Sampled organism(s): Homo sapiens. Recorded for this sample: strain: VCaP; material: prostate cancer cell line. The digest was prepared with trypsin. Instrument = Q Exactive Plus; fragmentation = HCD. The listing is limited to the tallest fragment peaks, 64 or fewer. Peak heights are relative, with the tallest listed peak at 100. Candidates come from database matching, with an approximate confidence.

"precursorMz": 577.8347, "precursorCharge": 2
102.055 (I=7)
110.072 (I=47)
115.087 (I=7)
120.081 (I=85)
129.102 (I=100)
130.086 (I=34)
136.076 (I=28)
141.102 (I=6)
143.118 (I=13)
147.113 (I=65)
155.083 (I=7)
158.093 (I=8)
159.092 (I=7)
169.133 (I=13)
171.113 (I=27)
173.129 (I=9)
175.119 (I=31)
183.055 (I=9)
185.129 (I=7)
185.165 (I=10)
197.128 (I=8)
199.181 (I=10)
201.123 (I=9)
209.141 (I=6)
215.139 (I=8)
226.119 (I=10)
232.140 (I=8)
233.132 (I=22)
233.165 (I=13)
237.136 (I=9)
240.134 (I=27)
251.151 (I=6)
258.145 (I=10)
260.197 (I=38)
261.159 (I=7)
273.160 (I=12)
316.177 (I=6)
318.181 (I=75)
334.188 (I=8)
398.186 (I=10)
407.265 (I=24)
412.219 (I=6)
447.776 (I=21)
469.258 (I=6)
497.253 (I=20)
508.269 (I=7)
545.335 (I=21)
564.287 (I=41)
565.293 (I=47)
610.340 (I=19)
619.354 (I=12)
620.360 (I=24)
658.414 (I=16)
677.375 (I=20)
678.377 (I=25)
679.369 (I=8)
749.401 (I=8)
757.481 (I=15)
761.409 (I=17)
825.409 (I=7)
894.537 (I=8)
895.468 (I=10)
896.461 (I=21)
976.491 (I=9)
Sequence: M(ox)LHVLPSTIK
Match probability: 99%
Theoretical neutral mass: 1153.6529 Da | Mass error: +1.7 ppm | Explained intensity: 38% | Cleavages seen: 6 of 9 | Residues the ladder does not order: M1-L2, P6-T8
What each peak is:
129.102  y1-H2O
147.113  y1
110.072  imm(H)
260.197  y2
130.086  y1-NH3
233.132  a2
545.335  y5
447.776  y8++
497.253  b4
610.340  b5
658.414  y6
757.481  y7
398.186  b3
895.468  b8
334.188  b3-CH4SO
894.537  y8
197.128  b2-CH4SO
469.258  a4